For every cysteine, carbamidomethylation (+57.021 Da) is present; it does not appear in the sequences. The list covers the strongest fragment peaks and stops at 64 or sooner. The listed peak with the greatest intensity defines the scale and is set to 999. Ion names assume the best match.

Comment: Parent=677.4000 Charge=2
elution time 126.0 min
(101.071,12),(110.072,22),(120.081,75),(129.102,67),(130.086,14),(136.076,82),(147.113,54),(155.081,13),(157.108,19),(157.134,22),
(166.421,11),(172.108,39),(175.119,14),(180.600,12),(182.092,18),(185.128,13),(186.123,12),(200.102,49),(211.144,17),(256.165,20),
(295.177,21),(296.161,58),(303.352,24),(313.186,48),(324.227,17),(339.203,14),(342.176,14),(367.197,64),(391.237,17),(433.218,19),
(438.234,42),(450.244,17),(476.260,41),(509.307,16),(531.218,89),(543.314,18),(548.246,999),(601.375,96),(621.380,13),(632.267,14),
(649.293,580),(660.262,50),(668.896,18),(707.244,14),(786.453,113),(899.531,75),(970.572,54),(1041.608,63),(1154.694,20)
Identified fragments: 147.113 is y1 +K | 391.237 is y3 +LM | 601.375 is y5 +PL | 786.453 is y7 +GQ | 899.531 is y8 +I | 970.572 is y9 +A | 1041.608 is y10 +A | 1154.694 is y11 +L | 200.102 is b2 +QA | 313.186 is b3 +L | 129.102 is y1-H2O | 130.086 is y1-NH3 | 182.092 is b2-H2O | 295.177 is b3-H2O | 296.161 is b3-NH3 | 367.197 is b4-NH3 | 438.234 is b5-NH3 | 101.071 is a1 | 172.108 is a2 | 256.165 is ALA internal | 324.227 is PLL internal | 339.203 is QPL internal
Potential peptides:
* QALAAIGQPLLMK | near certain
Modified residues: none
Chemical formula: C61H108N16O16S
Error: +0.3 ppm
Intensity explained: 30%
Bond coverage: 8 of 12
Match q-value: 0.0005
From protein: Glutamate 5-kinase (proB, B9L604)
Neutral mass: 1352.785 Da

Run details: The sample was taken from Nautilia sp. PV-1. Proteins were cut into peptides with trypsin. Acquired on Q Exactive HF.